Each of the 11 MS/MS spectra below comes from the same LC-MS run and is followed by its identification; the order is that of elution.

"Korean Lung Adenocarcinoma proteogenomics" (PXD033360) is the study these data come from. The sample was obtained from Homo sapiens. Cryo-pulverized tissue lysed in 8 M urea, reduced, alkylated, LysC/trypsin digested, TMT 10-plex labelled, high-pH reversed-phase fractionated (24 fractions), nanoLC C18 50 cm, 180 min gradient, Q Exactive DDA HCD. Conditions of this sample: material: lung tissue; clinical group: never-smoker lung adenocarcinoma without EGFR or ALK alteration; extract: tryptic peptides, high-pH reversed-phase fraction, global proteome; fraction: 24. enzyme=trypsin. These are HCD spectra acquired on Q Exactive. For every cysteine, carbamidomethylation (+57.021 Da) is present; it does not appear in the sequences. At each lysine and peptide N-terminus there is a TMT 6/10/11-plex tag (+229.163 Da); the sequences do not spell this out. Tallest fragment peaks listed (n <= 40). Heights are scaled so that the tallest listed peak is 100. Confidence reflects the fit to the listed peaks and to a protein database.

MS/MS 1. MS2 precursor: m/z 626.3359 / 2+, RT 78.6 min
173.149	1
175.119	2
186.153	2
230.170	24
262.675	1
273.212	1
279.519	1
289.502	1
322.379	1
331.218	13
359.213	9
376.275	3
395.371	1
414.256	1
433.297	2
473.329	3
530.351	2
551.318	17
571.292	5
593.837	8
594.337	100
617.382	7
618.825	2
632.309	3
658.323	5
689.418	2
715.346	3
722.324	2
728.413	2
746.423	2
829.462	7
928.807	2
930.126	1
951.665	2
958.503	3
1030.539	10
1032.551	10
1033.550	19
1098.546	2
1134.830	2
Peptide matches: {"EM(ox)ESGPK": "90%"}
Modified residues: oxidation on M2 | Precursor error: -0.8 ppm | Cleavages seen: 6 of 6 | Observed mass: 1250.657 Da
Fragment assignments: 230.170 (whole tag), 331.218 (a1+), 359.213 (b1+), 376.275 (y1+), 473.329 (y2+), 530.351 (y3+), 571.292 (b3-CH4SO+), 594.337 (precursor-CH4SO++), 617.382 (y4+), 658.323 (b4-CH4SO+), 715.346 (b5-CH4SO+), 722.324 (b4+), 728.413 (y5-H2O+), 746.423 (y5+), 829.462 (y6-CH4SO+)

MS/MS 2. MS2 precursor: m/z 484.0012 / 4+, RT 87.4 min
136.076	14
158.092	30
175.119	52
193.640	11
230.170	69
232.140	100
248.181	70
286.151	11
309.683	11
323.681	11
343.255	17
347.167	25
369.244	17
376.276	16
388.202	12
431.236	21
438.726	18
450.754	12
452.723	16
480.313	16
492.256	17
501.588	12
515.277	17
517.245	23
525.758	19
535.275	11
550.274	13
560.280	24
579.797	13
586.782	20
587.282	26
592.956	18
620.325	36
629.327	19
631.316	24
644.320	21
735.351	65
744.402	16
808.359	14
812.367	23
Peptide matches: {"RMEEEERLAEQQR": "99%"}
Modified residues: only the fixed ones | Precursor error: +3.7 ppm | Cleavages seen: 10 of 12 | Observed mass: 1931.976 Da
Fragment assignments: 158.092 (y1-NH3+), 175.119 (y1+), 193.640 (b1++), 230.170 (whole tag), 286.151 (y2-NH3+), 323.681 (b3++), 388.202 (b4++), 431.236 (y3+), 450.754 (y7++), 452.723 (b5++), 501.588 (b10+++), 515.277 (y8++), 517.245 (b6++), 560.280 (y4+), 579.797 (y9++), 586.782 (b7-NH3++), 587.282 (b7-NH3++ iso1), 629.327 (b3-NH3+), 631.316 (y5+), 644.320 (y10++), 744.402 (y6+)

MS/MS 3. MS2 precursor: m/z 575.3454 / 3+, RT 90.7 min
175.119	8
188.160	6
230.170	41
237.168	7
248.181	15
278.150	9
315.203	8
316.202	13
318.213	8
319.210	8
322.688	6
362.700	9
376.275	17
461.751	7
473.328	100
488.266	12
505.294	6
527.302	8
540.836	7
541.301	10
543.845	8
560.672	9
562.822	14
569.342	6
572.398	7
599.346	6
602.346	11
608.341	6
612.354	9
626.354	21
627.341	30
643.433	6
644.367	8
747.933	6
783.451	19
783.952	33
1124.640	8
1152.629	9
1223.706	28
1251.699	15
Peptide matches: {"SNGRPPTAAAVPK": "99%"}
Modified residues: only the fixed ones | Precursor error: -0.2 ppm | Cleavages seen: 6 of 12 | Observed mass: 1723.014 Da
Fragment assignments: 230.170 (whole tag), 237.168 (y2++), 322.688 (b4++), 362.700 (b5-NH3++), 376.275 (y1+), 461.751 (b7-NH3++), 473.328 (y2+), 488.266 (b3+), 540.836 (y9++), 541.301 (b9++), 569.342 (precursor-H2O+++), 572.398 (y3+), 626.354 (b11++), 627.341 (b4-NH3+), 643.433 (y4+), 644.367 (b4+), 1124.640 (a10+), 1152.629 (b10+), 1223.706 (a11+), 1251.699 (b11+)

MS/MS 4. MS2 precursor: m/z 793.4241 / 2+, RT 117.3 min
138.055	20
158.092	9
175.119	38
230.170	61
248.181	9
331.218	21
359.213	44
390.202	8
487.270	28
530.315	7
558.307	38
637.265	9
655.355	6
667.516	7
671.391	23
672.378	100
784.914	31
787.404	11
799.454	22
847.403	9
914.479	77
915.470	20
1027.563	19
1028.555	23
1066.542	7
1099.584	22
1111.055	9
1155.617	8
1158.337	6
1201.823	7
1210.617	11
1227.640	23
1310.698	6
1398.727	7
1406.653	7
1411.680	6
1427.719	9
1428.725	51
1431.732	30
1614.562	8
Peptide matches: {"EQALQDLQQQR": "90%"}
Modified residues: only the fixed ones | Precursor error: -5.4 ppm | Cleavages seen: 9 of 10 | Observed mass: 1584.834 Da
Fragment assignments: 158.092 (y1-NH3+), 175.119 (y1+), 230.170 (whole tag), 331.218 (a1+), 359.213 (b1+), 487.270 (b2+), 530.315 (a3+), 558.307 (b3+), 655.355 (y5-NH3+), 671.391 (b4+), 672.378 (y5+), 784.914 (precursor-NH3++), 787.404 (y6+), 799.454 (b5+), 914.479 (b6+), 915.470 (y7+), 1027.563 (b7+), 1028.555 (y8+), 1099.584 (y9+), 1155.617 (b8+), 1210.617 (y10-NH3+), 1227.640 (y10+)

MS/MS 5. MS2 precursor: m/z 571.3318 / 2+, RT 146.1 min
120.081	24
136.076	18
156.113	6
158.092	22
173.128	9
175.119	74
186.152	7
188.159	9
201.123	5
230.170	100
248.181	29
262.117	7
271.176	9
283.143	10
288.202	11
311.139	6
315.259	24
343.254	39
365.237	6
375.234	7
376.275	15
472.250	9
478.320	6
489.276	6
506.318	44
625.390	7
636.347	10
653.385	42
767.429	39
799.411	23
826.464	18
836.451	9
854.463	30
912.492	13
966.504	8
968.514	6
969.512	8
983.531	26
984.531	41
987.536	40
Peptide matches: {"LYFNSLR": "99%"}
Modified residues: only the fixed ones | Precursor error: -0.3 ppm | Cleavages seen: 6 of 6 | Observed mass: 1140.649 Da
Fragment assignments: 120.081 (imm(F)), 136.076 (imm(Y)), 158.092 (y1-NH3+), 173.128 (internal-SL-CO), 175.119 (y1+), 201.123 (internal-SL), 230.170 (whole tag), 262.117 (internal-FN), 271.176 (y2-NH3+), 283.143 (internal-YF-CO), 288.202 (y2+), 311.139 (internal-YF), 315.259 (a1+), 343.254 (b1+), 375.234 (y3+), 472.250 (y4-NH3+), 478.320 (a2+), 489.276 (y4+), 506.318 (b2+), 625.390 (a3+), 636.347 (y5+), 653.385 (b3+), 767.429 (b4+), 799.411 (y6+), 826.464 (a5+), 836.451 (b5-H2O+), 854.463 (b5+)

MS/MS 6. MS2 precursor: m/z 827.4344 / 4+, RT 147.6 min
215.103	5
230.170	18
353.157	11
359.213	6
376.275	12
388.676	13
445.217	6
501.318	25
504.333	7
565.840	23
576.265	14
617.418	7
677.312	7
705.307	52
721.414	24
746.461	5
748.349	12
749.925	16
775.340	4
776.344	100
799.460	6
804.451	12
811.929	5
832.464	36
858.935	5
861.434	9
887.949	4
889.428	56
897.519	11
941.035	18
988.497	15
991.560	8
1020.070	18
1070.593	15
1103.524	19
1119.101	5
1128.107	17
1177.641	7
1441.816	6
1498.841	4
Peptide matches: {"EGCEAIVDTGTSLM(ox)VGPVDEVRELQK": "90%"}
Modified residues: oxidation on M14 | Precursor error: +5.9 ppm | Cleavages seen: 16 of 25 | Observed mass: 3305.708 Da
Fragment assignments: 215.103 (internal-VD), 230.170 (whole tag), 359.213 (b1+), 376.275 (y1+), 501.318 (y6++), 504.333 (y2+), 565.840 (y7++), 576.265 (b3+), 617.418 (y3+), 677.312 (a4+), 705.307 (b4+), 721.414 (y10++), 746.461 (y4+), 748.349 (a5+), 749.925 (y11++), 776.344 (b5+), 799.460 (y12++), 861.434 (a6+), 889.428 (b6+), 988.497 (b7+), 1103.524 (b8+), 1441.816 (y10+), 1498.841 (y11+)

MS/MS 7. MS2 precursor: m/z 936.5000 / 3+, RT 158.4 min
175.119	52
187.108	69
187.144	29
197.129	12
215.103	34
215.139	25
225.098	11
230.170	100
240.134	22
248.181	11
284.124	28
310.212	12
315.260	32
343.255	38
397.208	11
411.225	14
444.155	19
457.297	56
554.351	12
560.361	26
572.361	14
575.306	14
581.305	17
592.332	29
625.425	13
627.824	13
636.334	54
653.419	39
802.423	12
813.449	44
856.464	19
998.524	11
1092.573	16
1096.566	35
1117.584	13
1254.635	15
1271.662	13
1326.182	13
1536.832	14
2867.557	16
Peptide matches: {"INPVCPADLVIDHSIQVDFNRR": "90%"}
Modified residues: only the fixed ones | Precursor error: +1.1 ppm | Cleavages seen: 9 of 21 | Observed mass: 2806.478 Da
Fragment assignments: 175.119 (y1+), 187.108 (internal-VD-CO), 197.129 (internal-PV), 215.103 (internal-VD), 225.098 (internal-HS), 230.170 (whole tag), 284.124 (internal-PAD), 315.260 (a1+), 343.255 (b1+), 397.208 (internal-PADL), 444.155 (internal-CPAD), 457.297 (b2+), 554.351 (b3+), 575.306 (y4-NH3+), 592.332 (y4+), 625.425 (a4+), 627.824 (y10-NH3++), 636.334 (y10++), 653.419 (b4+), 813.449 (b5+), 856.464 (y14++), 1096.566 (b8+), 1117.584 (y9-NH3+), 1254.635 (y10-NH3+), 1271.662 (y10+), 1536.832 (b12+)

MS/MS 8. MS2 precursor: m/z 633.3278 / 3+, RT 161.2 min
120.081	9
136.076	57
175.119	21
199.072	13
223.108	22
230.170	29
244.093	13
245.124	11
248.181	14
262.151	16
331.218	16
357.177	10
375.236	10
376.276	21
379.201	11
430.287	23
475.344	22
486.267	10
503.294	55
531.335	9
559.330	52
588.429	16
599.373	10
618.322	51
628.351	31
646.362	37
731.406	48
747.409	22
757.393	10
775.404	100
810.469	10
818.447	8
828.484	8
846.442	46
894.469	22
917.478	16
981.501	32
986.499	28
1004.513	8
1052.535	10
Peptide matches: {"TVESEAASYLDQISR": "99%"}
Modified residues: only the fixed ones | Precursor error: -0.8 ppm | Cleavages seen: 14 of 14 | Observed mass: 1896.962 Da
Fragment assignments: 136.076 (imm(Y)), 175.119 (y1+), 230.170 (whole tag), 244.093 (internal-DQ), 245.124 (y2-NH3+), 262.151 (y2+), 331.218 (b1+), 357.177 (internal-LDQ), 375.236 (y3+), 430.287 (b2+), 486.267 (y4-NH3+), 503.294 (y4+), 531.335 (a3+), 559.330 (b3+), 618.322 (y5+), 628.351 (b4-H2O+), 646.362 (b4+), 731.406 (y6+), 747.409 (a5+), 757.393 (b5-H2O+), 775.404 (b5+), 818.447 (a6+), 846.442 (b6+), 894.469 (y7+), 917.478 (b7+), 981.501 (y8+), 986.499 (b8-H2O+), 1004.513 (b8+), 1052.535 (y9+)

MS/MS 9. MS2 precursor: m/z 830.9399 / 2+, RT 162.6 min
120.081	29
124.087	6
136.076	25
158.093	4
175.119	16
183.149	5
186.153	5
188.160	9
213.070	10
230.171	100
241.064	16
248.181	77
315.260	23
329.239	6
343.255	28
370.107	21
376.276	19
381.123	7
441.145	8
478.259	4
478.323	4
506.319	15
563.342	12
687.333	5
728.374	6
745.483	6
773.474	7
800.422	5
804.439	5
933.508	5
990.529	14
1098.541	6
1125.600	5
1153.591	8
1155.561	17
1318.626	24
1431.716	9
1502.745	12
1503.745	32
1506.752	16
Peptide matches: {"LYGPLCGYYLGR": "99%"}
Modified residues: only the fixed ones | Precursor error: +0.4 ppm | Cleavages seen: 8 of 11 | Observed mass: 1659.865 Da
Fragment assignments: 136.076 (imm(Y)), 158.093 (y1-NH3+), 175.119 (y1+), 230.171 (whole tag), 315.260 (a1+), 343.255 (b1+), 381.123 (internal-CGY), 478.323 (a2+), 506.319 (b2+), 563.342 (b3+), 728.374 (y6+), 745.483 (a5+), 773.474 (b5+), 933.508 (b6+), 990.529 (b7+), 1098.541 (y9+), 1125.600 (a8+), 1153.591 (b8+), 1155.561 (y10+), 1318.626 (y11+)

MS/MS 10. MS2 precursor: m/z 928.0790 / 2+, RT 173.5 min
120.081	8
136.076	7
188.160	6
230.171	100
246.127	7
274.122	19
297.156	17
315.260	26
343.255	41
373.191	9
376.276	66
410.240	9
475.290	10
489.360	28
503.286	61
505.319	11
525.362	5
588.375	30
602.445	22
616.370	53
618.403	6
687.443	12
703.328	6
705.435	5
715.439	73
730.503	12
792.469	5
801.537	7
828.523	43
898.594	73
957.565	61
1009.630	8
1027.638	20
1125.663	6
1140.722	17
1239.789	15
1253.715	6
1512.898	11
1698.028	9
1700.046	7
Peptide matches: {"ICIVIEPAQLLK": "99%"}
Modified residues: only the fixed ones | Precursor error: +0.9 ppm | Cleavages seen: 11 of 11 | Observed mass: 1854.143 Da
Fragment assignments: 230.171 (whole tag), 246.127 (internal-CI-CO), 274.122 (internal-CI), 297.156 (internal-PAQ), 315.260 (a1+), 343.255 (b1+), 373.191 (internal-CIV), 376.276 (y1+), 410.240 (internal-PAQL), 475.290 (a2+), 489.360 (y2+), 503.286 (b2+), 505.319 (y7-H2O++), 588.375 (a3+), 602.445 (y3+), 616.370 (b3+), 687.443 (a4+), 715.439 (b4+), 730.503 (y4+), 801.537 (y5+), 828.523 (b5+), 898.594 (y6+), 957.565 (b6+), 1009.630 (y7-H2O+), 1027.638 (y7+), 1125.663 (b8+), 1140.722 (y8+), 1239.789 (y9+), 1253.715 (b9+), 1512.898 (y11+)

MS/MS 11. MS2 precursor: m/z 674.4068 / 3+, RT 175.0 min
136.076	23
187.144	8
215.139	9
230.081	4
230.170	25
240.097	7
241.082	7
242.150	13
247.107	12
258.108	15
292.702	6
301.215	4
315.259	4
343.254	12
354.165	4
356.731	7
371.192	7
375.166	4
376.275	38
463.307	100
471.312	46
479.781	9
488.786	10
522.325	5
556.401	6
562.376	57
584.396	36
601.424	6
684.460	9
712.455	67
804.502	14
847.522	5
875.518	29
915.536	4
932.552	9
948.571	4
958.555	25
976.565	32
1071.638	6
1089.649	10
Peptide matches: {"LQLQYTLQELVSK": "99%"}
Modified residues: only the fixed ones | Precursor error: +0.6 ppm | Cleavages seen: 11 of 12 | Observed mass: 2020.199 Da
Fragment assignments: 136.076 (imm(Y)), 187.144 (internal-TL-CO), 215.139 (internal-TL), 230.170 (whole tag), 240.097 (internal-QE-H2O), 242.150 (internal-QL), 258.108 (internal-QE), 315.259 (a1+), 343.254 (b1+), 371.192 (internal-LQE), 376.275 (y1+), 463.307 (y2+), 471.312 (b2+), 556.401 (a3+), 562.376 (y3+), 584.396 (b3+), 684.460 (a4+), 712.455 (b4+), 804.502 (y5+), 847.522 (a5+), 875.518 (b5+), 915.536 (y6-NH3+), 932.552 (y6+), 948.571 (a6+), 958.555 (b6-H2O+), 976.565 (b6+), 1071.638 (b7-H2O+), 1089.649 (b7+)